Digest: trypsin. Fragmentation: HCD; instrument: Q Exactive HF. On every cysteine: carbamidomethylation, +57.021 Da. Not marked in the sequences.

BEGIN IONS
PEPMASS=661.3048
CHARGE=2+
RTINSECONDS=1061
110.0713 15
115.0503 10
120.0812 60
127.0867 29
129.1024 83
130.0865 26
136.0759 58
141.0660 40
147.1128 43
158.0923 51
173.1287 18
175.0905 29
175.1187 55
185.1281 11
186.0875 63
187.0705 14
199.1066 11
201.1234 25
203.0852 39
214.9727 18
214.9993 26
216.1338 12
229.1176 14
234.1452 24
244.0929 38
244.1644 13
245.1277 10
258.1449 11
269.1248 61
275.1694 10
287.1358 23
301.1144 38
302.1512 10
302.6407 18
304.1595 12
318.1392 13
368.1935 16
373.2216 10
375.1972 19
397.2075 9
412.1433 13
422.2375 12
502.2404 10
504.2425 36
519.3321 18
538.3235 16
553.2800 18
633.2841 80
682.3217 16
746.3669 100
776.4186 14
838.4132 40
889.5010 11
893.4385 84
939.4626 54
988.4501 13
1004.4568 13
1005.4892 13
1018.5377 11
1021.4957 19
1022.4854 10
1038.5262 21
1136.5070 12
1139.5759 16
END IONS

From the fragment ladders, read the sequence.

The precursor sits at m/z 661.3048 with charge 2+, so the neutral mass is 1320.595 Da.

The y ions, taken from the C-terminus, build up from water plus a proton (19.018):
y1 175.1187: +156.1009 = R
y2 304.1595: +129.0408 = E
y3 375.1972: +71.0377 = A
y4 504.2425: +129.0453 = E
y5 633.2841: +129.0416 = E
y6 746.3669: +113.0828 = L/I
y7 893.4385: +147.0716 = F
y8 1021.4957: +128.0572 = Q
Subtracting the last y ion from MH+: 300.11 = possibly H + Y, or N + W (order not shown)

b ions in order from the N-terminus, measured from a proton (1.007):
b ion 115.0503: +114.0430 = a mass that would fit N, or G + G
b ion 186.0875: +71.0372 = A
b ion 301.1144: +115.0269 = D

What the steps support is [gap 114.0430]ADQFLEEAER; they leave the rest open. I and L are not distinguished.

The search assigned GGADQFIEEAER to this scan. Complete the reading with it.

114.0430 Da is GG, whose residues add up to 114.043.
Calculated mass 1320.595 Da; observed 1320.595 Da.

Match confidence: 0.99
Peak assignments: 115.0503: b2, 120.0812: immonium F, 158.0923: a3, 175.1187: y1, 186.0875: b3, 187.0705: internal AD, 244.0929: internal DQ, 287.1358: y2-17, 301.1144: b4, 304.1595: y2, 375.1972: y3, 412.1433: b5-17, 502.2404: y8-18(2+), 504.2425: y4, 633.2841: y5, 746.3669: y6, 893.4385: y7, 1004.4568: y8-17, 1021.4957: y8